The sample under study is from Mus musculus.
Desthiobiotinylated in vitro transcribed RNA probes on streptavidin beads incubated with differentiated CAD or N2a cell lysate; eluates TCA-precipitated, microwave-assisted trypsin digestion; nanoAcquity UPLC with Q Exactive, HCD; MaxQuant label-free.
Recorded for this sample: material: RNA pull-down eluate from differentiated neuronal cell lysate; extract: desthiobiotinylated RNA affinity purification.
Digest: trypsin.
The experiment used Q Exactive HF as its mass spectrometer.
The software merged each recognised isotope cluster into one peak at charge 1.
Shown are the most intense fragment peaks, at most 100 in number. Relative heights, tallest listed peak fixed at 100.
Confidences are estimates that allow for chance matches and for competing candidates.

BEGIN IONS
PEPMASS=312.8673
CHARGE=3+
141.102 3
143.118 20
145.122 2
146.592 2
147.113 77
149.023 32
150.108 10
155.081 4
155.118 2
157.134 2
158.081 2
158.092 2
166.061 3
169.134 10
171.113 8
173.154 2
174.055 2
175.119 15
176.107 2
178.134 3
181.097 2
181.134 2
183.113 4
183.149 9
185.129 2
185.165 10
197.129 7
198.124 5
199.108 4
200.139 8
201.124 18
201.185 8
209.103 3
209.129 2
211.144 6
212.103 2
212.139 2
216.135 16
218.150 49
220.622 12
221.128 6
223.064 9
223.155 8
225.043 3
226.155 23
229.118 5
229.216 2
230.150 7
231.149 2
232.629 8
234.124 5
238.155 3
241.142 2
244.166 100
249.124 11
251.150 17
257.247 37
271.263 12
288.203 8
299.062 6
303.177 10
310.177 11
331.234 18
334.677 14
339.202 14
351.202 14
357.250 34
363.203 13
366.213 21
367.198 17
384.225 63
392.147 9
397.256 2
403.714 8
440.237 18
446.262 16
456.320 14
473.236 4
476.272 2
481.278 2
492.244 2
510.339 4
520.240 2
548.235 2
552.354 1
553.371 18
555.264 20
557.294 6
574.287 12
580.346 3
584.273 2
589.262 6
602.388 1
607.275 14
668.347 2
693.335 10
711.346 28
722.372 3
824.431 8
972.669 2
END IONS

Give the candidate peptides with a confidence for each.
KTPGPVLPK [very strong, 99%]

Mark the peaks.
147.113  y1+
212.139  b2-H2O+
226.155  y2-H2O+
230.150  b2+
232.629  b5-NH3++
241.142  b5++
244.166  y2+
310.177  b3-NH3+
351.202  int(PGPV)
357.250  y3+
366.213  b4-H2O+
367.198  b4-NH3+
384.225  b4+
456.320  y4+
481.278  b5+
552.354  a6+
553.371  y5+
580.346  b6+

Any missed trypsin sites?
1: after K1.

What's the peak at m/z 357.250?
m/z 357.250 = y3+; the last 3 residues (LPK), charge 1+.

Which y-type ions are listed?
y1, y2, y3, y4 and y5.

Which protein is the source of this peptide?
Double-stranded RNA-specific editase 1 (Adarb1, Q91ZS8), residues 72 to 80.